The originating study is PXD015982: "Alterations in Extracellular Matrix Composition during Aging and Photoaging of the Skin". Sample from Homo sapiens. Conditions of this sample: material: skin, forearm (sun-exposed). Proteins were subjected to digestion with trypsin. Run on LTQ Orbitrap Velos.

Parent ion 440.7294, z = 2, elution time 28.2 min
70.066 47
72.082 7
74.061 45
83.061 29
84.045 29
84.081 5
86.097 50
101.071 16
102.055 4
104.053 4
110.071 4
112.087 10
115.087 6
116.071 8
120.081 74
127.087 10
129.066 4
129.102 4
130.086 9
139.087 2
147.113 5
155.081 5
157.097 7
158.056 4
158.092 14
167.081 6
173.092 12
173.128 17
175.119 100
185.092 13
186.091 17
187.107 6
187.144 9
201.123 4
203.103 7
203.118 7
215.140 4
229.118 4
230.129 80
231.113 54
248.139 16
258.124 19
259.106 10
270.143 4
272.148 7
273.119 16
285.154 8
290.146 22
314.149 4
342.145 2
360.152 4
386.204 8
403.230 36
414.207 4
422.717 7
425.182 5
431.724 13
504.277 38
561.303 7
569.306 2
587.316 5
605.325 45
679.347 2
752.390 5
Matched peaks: 175.12 is y1 +R | 290.15 is y2 +D | 403.23 is y3 +L | 504.28 is y4 +T | 605.33 is y5 +T | 752.39 is y6 +F | 158.09 is y1-17 | 273.12 is y2-17 | 386.20 is y3-17 | 587.32 is y5-18 | 258.12 is b2-18 | 259.11 is b2-17 | 360.15 is b3-17 | 101.07 is a1 | 248.14 is a2 | 431.72 is precursor-18^2+ | 185.09 is TT-18 internal | 187.14 is TL-28 internal | 201.12 is LD-28 internal | 203.10 is TT internal | 215.14 is TL internal | 229.12 is LD internal | 74.06 is imm. T | 84.05 is imm. Q-17 | 86.10 is imm. L/I | 112.09 is imm. R-17 | 120.08 is imm. F
Sequence: QFTTLDR, firm
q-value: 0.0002
Neutral mass: 879.444 Da